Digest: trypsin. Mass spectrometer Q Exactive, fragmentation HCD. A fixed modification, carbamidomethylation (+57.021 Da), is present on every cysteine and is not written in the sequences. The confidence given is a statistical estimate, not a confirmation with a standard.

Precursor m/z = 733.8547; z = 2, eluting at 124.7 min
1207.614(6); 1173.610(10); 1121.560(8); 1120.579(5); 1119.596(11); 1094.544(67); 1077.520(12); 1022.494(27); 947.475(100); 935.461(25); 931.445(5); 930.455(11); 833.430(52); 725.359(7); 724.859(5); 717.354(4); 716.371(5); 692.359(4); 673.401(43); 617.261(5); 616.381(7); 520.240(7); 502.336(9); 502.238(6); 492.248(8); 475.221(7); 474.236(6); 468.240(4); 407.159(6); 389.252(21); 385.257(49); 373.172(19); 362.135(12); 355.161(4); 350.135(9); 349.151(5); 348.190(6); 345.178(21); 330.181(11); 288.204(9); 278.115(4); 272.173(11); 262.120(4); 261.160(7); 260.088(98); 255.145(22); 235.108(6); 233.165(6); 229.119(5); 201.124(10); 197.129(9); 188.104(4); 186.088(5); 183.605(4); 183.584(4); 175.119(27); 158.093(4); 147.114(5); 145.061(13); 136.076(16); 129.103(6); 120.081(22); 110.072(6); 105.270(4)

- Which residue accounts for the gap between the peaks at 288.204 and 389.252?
  The difference is 101.048, which corresponds to threonine (T), residue mass 101.048.

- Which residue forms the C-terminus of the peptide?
  Arginine (R).

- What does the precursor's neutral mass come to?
  1465.695 Da, from (m/z − 1.00728) × 2.

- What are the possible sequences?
  SGDLFNCGNLTIR (confidence 99%)

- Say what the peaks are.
  m/z 120.081: imm F
m/z 145.061: b2+
m/z 158.093: y1-NH3+
m/z 175.119: y1+
m/z 201.124: internal DL-CO
m/z 229.119: internal DL
m/z 233.165: internal LF-CO
m/z 260.088: b3+
m/z 261.160: internal LF
m/z 262.120: internal FN
m/z 288.204: y2+
m/z 345.178: a4+
m/z 355.161: b4-H2O+
m/z 373.172: b4+
m/z 389.252: y3+
m/z 474.236: y8++
m/z 492.248: a5+
m/z 502.336: y4+
m/z 520.240: b5+
m/z 616.381: y5+
m/z 617.261: b6-NH3+
m/z 673.401: y6+
m/z 724.859: prec-H2O++
m/z 725.359: prec-H2O++ iso1
m/z 833.430: y7+
m/z 930.455: y8-NH3+
m/z 947.475: y8+
m/z 1077.520: y9-NH3+
m/z 1094.544: y9+

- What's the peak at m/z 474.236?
  Peak at m/z 474.236, assigned y8++: the last 8 residues (NCGNLTIR), charge 2+.

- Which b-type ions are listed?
  b2, b3, b4 and b5.